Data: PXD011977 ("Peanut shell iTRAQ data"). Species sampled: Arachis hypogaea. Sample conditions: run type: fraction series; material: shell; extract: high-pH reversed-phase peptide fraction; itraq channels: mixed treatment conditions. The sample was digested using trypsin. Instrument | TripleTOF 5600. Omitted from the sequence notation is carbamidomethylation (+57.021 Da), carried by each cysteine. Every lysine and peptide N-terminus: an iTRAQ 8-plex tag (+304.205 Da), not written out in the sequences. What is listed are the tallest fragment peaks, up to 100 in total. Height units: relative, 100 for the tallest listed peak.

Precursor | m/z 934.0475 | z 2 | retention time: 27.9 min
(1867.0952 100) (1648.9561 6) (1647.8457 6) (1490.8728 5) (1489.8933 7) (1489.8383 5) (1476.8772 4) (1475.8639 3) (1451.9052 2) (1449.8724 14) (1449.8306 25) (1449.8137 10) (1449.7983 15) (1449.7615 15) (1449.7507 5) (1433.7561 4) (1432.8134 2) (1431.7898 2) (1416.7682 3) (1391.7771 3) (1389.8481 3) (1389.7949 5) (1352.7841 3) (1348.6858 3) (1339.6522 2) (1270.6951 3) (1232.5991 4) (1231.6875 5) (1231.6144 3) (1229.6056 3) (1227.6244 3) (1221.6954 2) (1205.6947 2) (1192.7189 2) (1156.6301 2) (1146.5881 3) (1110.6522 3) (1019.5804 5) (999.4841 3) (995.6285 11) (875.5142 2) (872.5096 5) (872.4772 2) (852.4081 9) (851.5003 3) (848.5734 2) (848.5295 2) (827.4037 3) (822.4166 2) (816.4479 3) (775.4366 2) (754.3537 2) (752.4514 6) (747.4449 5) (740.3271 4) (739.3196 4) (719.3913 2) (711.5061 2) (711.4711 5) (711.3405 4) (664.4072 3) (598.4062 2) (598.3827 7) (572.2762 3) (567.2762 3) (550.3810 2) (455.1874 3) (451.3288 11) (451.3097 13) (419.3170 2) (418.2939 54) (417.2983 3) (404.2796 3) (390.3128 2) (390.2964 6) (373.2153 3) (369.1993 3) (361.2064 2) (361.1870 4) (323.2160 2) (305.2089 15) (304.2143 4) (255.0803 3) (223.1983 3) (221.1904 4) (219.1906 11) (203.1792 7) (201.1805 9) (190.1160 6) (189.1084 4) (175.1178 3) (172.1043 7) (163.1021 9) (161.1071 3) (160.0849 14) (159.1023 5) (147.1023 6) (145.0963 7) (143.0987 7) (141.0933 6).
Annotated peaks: 305.2089 tag ion; 390.2964 a1; 418.2939 b1; 451.3097 y1; 598.3827 y2; 711.4711 y3; 848.5295 y4; 872.4772 b6; 1416.7682 b10; 1431.7898 y10-18; 1449.7615 y10
Match: LPGNADFHLFK - secure
Modified residues: only the fixed ones
Calculated monoisotopic mass: 1866.0613 Da
Error: +10.2 ppm
Share of listed intensity explained: 20%
Bonds covered: 6 of 10
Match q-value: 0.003
Observed mass: 1866.080 Da
Stretches of unproven order: P2-D6